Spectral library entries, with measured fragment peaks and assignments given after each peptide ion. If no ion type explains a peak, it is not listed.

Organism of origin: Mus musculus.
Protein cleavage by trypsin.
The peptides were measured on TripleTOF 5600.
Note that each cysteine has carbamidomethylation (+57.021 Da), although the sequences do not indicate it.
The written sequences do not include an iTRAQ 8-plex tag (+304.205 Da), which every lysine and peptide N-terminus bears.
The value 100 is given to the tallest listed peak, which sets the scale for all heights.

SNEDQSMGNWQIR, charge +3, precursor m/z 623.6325
158.092 Th, 9 <y1-NH3>
159.092 Th, 28 <imm. W>
175.119 Th, 29 <y1>
244.094 Th, 7 <int. NE>
288.204 Th, 12 <y2>
305.211 Th, 11 <intact tag>
315.147 Th, 8 <int. WQ>
358.153 Th, 8 <int. GNW>
392.242 Th, 21 <b1>
416.262 Th, 17 <y3>
506.285 Th, 42 <b2>
602.341 Th, 23 <y4>
607.333 Th, 10 <a3>
635.328 Th, 30 <b3>
716.384 Th, 18 <y5>
750.357 Th, 49 <b4>
756.380 Th, 12 <y6-NH3>
773.406 Th, 100 <y6>
878.413 Th, 14 <b5>
904.446 Th, 42 <y7>
947.440 Th, 19 <b6-H2O>
965.448 Th, 10 <b6>
991.477 Th, 47 <y8>
ID confidence: 0.99

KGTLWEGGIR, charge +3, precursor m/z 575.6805
159.091 Th, 47 <imm. W>
175.119 Th, 87 <y1>
305.211 Th, 54 <intact tag>
402.246 Th, 78 <y4>
531.286 Th, 24 <y5>
717.372 Th, 50 <y6>
830.445 Th, 24 <y7>
988.514 Th, 88 <y9>
1420.812 Th, 49 <b8-NH3>
1725.021 Th, 100 <p>
ID confidence: 0.99